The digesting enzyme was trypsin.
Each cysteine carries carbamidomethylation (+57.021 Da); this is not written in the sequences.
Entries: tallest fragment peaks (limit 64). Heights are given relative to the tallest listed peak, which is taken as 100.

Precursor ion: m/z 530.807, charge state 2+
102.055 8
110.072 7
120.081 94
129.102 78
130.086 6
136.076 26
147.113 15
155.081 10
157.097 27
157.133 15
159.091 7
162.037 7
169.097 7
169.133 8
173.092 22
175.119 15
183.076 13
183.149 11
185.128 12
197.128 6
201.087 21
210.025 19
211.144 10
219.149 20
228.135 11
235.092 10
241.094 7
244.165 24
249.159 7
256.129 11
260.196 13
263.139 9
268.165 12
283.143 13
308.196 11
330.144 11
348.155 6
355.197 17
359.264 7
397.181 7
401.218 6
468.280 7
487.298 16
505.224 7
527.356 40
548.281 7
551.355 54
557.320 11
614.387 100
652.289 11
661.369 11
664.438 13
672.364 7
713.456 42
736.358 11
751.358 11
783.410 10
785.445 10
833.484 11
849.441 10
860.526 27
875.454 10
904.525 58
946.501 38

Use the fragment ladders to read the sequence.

For precursor m/z 530.807 and charge 2+: neutral mass 1059.599 Da.

The y ladder begins at 19.018 (water plus a proton) and is read from the C-terminus:
y1 147.113: +128.095 = K
y2 260.196: +113.083 = L/I
y3 359.264: +99.068 = V
y5 527.356: +168.092 = possibly A + P
y6 614.387: +87.031 = S
y7 713.456: +99.069 = V
y8 860.526: +147.070 = F
How far from the last y ion to MH+? 200.08 = possibly A + E

Series: b; read from: N-terminus; start: a proton (1.007):
b2 201.087: +200.080 = possibly A + E
b3 348.155: +147.068 = F

What the steps support is [200.080 Da]FVS[168.092 Da]VLK; they leave the rest open. Leu and Ile weigh the same, so both are written L.

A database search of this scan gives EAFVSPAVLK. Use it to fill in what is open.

200.080 = EA (calculated 200.080)
168.092 = PA (calculated 168.090)
The peptide's calculated mass is 1059.596 Da.

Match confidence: almost certain
Peak labels: 147.113 [y1]; 260.196 [y2]; 359.264 [y3]; 527.356 [y5]; 614.387 [y6]; 713.456 [y7]; 860.526 [y8]; 201.087 [b2]; 348.155 [b3]; 129.102 [y1-H2O]; 130.086 [y1-NH3]; 183.076 [b2-H2O]; 330.144 [b3-H2O]; 783.410 [b8-H2O]; 102.055 [a1]; 173.092 [a2]; 256.129 [internal-SPA]; 268.165 [internal-PAV]; 355.197 [internal-VSPA]; 120.081 [immonium F]